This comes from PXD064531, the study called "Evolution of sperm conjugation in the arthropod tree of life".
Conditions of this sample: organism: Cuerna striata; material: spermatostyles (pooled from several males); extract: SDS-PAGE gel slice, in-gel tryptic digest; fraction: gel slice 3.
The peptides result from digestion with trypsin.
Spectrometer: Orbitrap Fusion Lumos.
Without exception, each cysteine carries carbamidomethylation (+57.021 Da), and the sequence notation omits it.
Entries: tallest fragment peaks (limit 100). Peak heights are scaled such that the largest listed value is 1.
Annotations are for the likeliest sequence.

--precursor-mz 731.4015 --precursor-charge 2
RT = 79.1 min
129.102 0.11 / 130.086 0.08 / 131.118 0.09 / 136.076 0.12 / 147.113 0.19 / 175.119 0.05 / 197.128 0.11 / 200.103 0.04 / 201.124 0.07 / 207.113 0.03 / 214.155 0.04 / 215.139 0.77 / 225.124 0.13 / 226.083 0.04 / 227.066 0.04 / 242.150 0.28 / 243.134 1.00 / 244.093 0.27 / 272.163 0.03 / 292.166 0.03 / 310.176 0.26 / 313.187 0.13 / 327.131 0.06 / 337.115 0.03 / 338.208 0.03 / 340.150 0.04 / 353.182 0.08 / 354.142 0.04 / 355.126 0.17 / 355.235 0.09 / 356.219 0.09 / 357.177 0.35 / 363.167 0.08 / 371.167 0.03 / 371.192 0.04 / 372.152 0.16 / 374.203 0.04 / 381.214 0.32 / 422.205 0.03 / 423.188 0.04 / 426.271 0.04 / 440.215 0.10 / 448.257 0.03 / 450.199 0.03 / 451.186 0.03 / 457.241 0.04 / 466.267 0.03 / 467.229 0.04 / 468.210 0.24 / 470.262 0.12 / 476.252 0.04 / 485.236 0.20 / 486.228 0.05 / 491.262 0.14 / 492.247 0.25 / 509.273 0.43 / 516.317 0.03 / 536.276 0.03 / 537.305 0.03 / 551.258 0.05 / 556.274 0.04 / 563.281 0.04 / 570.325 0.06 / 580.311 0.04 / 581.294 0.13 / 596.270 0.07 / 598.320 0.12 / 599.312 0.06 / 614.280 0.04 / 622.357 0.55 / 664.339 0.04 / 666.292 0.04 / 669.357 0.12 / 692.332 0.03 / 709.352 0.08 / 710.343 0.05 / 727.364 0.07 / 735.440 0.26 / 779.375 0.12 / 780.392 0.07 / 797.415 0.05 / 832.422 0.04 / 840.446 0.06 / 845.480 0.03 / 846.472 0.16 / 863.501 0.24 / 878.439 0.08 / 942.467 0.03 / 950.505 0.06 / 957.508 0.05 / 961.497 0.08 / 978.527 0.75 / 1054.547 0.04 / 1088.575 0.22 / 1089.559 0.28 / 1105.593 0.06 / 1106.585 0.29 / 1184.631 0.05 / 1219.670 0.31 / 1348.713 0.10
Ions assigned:
y1	147.113
y2	310.176
y3	381.214
y4	509.273
y5	622.357
y6	735.440
y7	863.501
y8	978.527
y9	1106.585
y10	1219.670
y11	1348.713
b2	243.134
b3	356.219
b6	727.364
b7	840.446
y1-H2O	129.102
y1-NH3	130.086
y2-H2O	292.166
y4-H2O	491.262
y4-NH3	492.247
y7-NH3	846.472
y8-NH3	961.497
y9-H2O	1088.575
y9-NH3	1089.559
b2-H2O	225.124
b3-H2O	338.208
b4-H2O	466.267
b5-H2O	581.294
b6-H2O	709.352
b6-NH3	710.343
a2	215.139
int. QA	200.103
int. LQ-CO	214.155
int. LQ	242.150
int. QD	244.093
int. IQA	313.187
int. ELQ-H2O	353.182
int. QII	355.235
int. LQD	357.177
int. QAY	363.167
int. ELQ	371.192
int. QDQ	372.152
int. IIQA	426.271
int. DQII	470.262
int. IQAY	476.252
int. LQDQ	485.236
imm Y	136.076
Proposed peptide: IELQDQIIQAYK (prob. 99%)
Modifications: none
Precursor mass error: +0.7 ppm
Matched intensity: 76%
Backbone bonds with an ion: 11 of 11
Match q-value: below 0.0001
Observed mass: 1460.788 Da
Stretches of unproven order: none